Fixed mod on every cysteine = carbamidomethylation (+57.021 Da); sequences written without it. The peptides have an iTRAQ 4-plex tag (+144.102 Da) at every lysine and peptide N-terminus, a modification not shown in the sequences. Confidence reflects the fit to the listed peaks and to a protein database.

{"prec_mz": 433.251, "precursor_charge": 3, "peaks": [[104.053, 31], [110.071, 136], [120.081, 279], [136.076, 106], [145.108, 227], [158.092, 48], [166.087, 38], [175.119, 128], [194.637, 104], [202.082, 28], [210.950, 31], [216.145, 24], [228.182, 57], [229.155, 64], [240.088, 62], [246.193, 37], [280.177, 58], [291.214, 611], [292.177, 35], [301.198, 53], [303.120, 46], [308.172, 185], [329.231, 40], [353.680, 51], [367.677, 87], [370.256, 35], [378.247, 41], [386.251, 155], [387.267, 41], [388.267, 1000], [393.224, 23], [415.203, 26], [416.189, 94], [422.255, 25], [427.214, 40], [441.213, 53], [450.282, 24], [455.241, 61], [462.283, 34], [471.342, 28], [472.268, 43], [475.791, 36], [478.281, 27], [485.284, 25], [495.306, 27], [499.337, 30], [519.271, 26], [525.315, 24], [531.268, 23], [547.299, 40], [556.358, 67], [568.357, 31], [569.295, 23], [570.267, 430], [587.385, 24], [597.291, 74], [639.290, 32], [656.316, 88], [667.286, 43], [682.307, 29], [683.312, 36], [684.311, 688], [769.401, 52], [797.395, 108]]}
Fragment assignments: 291.214 y1 +K; 388.267 y2 +P; 194.637 y2(2+); 422.255 y6(2+); 308.172 b1 +Y; 455.241 b2 +F; 570.267 b3 +D; 684.311 b4 +N; 797.395 b5 +L; 370.256 y2-H2O; 667.286 b4-NH3; 280.177 a1; 656.316 a4; 769.401 a5; 120.081 imm F; 136.076 imm Y; 145.108 cleaved tag
Candidate peptides:
* YFDNLIPK (0.99)
Modified residues: only the fixed ones
Monoisotopic mass: 1296.7322 Da
Share of listed intensity explained: 65%
Cleavages seen: 7 of 7
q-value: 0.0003
Protein: Beta-galactosidase (Gm1110, Q0Q237)
Residues: 176-183
Taxon: Mus musculus

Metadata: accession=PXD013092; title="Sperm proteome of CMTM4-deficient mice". This one is from Mus musculus. Sample conditions: material: sperm; itraq mix: Cmtm4 knockout and wild type. Proteins were subjected to digestion with trypsin. The data come from Q Exactive.